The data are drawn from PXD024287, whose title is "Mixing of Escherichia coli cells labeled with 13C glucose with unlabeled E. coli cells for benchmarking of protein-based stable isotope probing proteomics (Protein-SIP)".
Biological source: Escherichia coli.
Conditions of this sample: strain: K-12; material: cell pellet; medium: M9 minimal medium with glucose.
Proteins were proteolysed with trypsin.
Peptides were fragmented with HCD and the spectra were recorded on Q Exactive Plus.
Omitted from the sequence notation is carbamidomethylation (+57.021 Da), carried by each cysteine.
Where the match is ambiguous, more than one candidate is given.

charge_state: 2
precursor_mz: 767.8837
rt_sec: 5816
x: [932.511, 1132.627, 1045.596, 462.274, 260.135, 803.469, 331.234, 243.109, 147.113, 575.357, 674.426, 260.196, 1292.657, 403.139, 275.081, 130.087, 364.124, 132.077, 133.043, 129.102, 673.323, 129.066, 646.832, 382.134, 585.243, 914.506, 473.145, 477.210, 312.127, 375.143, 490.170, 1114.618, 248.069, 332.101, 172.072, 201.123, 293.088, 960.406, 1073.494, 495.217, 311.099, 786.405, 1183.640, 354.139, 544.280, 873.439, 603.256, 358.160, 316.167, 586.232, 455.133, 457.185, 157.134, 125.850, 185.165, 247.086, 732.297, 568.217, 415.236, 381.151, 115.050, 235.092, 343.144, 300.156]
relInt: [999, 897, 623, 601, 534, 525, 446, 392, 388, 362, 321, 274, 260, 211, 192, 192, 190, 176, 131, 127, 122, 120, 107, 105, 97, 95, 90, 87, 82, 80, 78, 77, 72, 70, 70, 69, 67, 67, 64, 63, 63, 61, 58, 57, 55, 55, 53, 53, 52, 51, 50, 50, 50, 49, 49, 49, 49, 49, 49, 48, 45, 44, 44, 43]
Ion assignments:
129.066,b(2)
129.102,y(1)-H2O
130.087,y(1)-NH3
133.043,imm. C(cam)
147.113,y(1)
172.072,internal GN
201.123,internal SL
243.109,b(3)
247.086,internal NC-CO
248.069,internal CS
260.196,y(2)
275.081,internal NC
316.167,internal IMA
331.234,y(3)
332.101,internal GNC
358.160,internal EEV
375.143,a(4)
403.139,b(4)
415.236,internal VIMA
462.274,y(4)
473.145,b(5)-NH3
490.170,b(5)
575.357,y(5)
585.243,b(6)-H2O
586.232,b(6)-NH3
603.256,b(6)
646.832,y(11)++
674.426,y(6)
732.297,b(7)
803.469,y(7)
914.506,y(8)-H2O
932.511,y(8)
960.406,b(9)
1045.596,y(9)
1073.494,b(10)
1114.618,y(10)-H2O
1132.627,y(10)
1292.657,y(11)
Top hit: AGNCSLEEVIMAIK - 0.99
Modified residues: only the fixed ones
Calculated mass: 1533.7531 Da
Share of listed intensity explained: 79%
Cleavages seen: 12 of 13
From protein: 2-isopropylmalate synthase (leuA, Q8X9Z8)
Residues: 236-249
Species: Escherichia coli
Residues the ladder does not order: A1-G2